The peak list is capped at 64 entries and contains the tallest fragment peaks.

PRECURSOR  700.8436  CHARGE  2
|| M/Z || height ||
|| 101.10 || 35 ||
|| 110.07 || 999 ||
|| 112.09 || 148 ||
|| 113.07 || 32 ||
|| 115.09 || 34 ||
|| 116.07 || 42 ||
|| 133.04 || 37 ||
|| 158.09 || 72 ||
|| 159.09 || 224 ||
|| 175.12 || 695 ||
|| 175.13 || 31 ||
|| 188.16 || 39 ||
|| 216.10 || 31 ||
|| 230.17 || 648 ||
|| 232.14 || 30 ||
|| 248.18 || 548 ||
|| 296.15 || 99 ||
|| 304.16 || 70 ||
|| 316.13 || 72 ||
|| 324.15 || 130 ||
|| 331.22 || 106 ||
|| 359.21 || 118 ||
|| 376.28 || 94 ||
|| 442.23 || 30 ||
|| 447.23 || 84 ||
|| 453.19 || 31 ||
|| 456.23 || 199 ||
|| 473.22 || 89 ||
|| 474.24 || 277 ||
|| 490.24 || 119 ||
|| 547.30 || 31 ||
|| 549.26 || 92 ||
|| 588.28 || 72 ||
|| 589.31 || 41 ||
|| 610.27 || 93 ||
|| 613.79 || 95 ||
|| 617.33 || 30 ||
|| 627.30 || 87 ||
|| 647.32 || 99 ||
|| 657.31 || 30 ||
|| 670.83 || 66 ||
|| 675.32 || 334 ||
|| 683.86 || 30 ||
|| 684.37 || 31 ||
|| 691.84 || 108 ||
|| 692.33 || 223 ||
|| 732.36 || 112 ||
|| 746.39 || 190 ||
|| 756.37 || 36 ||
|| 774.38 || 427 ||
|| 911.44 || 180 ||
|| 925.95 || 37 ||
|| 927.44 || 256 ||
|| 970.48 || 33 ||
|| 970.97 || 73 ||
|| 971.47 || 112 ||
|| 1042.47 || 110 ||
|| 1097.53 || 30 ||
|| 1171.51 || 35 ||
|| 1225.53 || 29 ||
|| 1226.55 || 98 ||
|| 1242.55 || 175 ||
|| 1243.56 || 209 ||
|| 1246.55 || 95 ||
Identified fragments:
  110.07 imm(H)
  112.09 imm(R-NH3)
  158.09 y1-NH3
  159.09 imm(W)
  175.12 y1
  230.17 whole tag
  296.15 internal HW-CO
  304.16 y2
  316.13 internal WE
  324.15 internal HW
  331.22 a1
  359.21 b1
  447.23 b6-H2O++
  453.19 internal HWE
  456.23 b6++
  473.22 y3-NH3
  474.24 b2
  490.24 y3
  549.26 b7++
  588.28 b3
  610.27 y4-NH3
  613.79 b8++
  627.30 y4
  647.32 a4
  657.31 b4-H2O
  675.32 b4
  691.84 parent-H2O++
  692.33 parent-NH3++
  746.39 a5
  756.37 b5-H2O
  774.38 b5
  911.44 b6
  927.44 y7
  1042.47 y8
  1097.53 b7
Sequence: [TMT6plex]-EDNSVHWER
Estimated probability: 99%
Alternative assignments: none in contention
Mods: a TMT 6/10/11-plex tag on the N-terminus
Chemical formula: C57[13C]4H90N17[15N]O20
Mass error: +3.1 ppm
Bond coverage: 8 of 8
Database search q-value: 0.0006
Precursor neutral mass: 1399.673 Da
Residues whose order the peaks leave open: none

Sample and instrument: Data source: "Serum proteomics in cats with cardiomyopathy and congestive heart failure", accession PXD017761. Material from Felis catus was analysed. Sample conditions: material: serum. The protease used was trypsin. Acquired on Q Exactive.